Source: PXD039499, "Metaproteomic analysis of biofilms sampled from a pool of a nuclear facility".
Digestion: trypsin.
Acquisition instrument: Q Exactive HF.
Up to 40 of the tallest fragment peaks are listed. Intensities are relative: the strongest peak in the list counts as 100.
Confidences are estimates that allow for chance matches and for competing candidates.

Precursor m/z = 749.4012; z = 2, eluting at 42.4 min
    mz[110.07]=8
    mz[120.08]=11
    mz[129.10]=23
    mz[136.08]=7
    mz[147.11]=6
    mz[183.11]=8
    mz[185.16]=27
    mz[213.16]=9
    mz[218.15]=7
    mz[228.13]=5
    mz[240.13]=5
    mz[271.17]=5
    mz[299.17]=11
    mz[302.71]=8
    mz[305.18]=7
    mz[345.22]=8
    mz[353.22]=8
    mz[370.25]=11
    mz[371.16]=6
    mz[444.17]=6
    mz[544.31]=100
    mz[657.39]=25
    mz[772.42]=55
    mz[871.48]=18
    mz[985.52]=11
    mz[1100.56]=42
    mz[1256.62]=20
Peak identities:
y1 +K 147.11
y2 +A 218.15
y3 +S 305.18
y6 +PAA 544.31
y7 +I 657.39
y8 +D 772.42
y9 +V 871.48
y10 +N 985.52
y11 +D 1100.56
b4 299.17
y1-H2O 129.10
a4 271.17
int GIG 228.13
int PAA 240.13
int IPAA 353.22
int DNVD 444.17
Shortlist:
- AGIGVDNVDIPAASAK [firm]
Elemental formula: C64H108N18O23 | Error: +2.9 ppm | Backbone bonds with an ion: 10 of 15 | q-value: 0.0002 | Neutral mass: 1496.788 Da | Stretches of unproven order: A1-G4, P11-A13